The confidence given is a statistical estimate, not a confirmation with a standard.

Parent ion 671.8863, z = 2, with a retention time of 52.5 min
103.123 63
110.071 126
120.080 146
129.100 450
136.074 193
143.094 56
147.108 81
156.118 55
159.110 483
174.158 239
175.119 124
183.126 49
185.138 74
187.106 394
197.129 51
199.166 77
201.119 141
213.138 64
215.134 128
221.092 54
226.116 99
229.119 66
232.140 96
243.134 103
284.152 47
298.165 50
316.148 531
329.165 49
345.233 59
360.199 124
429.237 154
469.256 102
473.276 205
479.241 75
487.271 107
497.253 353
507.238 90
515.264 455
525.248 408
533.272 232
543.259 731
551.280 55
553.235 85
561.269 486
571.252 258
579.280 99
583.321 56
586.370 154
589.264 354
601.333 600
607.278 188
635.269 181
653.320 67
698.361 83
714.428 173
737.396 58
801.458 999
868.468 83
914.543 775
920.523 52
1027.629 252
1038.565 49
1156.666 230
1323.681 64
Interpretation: SVEIISQIIQGR (0.99)
Formula: C58H103N17O19 | Calculated monoisotopic mass: 1341.7616 Da | Explained intensity: 37% | Bond coverage: 10 of 11 | Residues the ladder does not order: S1-V2
Peak assignments:
103.123 63 unknown
110.071 126 unknown
120.080 146 unknown
129.100 450 unknown
136.074 193 unknown
143.094 56 unknown
147.108 81 unknown
156.118 55 unknown
159.110 483 a2
174.158 239 unknown
175.119 124 y1
183.126 49 unknown
185.138 74 unknown
187.106 394 b2
197.129 51 unknown
199.166 77 unknown
201.119 141 unknown
213.138 64 unknown
215.134 128 unknown
221.092 54 unknown
226.116 99 unknown
229.119 66 unknown
232.140 96 y2
243.134 103 unknown
284.152 47 unknown
298.165 50 unknown
316.148 531 b3
329.165 49 unknown
345.233 59 unknown
360.199 124 y3
429.237 154 b4
469.256 102 unknown
473.276 205 y4
479.241 75 unknown
487.271 107 unknown
497.253 353 unknown
507.238 90 unknown
515.264 455 unknown
525.248 408 unknown
533.272 232 unknown
543.259 731 unknown
551.280 55 unknown
553.235 85 unknown
561.269 486 unknown
571.252 258 unknown
579.280 99 unknown
583.321 56 unknown
586.370 154 y5
589.264 354 unknown
601.333 600 unknown
607.278 188 unknown
635.269 181 unknown
653.320 67 unknown
698.361 83 unknown
714.428 173 y6
737.396 58 unknown
801.458 999 y7
868.468 83 unknown
914.543 775 y8
920.523 52 unknown
1027.629 252 y9
1038.565 49 unknown
1156.666 230 y10
1323.681 64 unknown

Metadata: Enzyme: trypsin.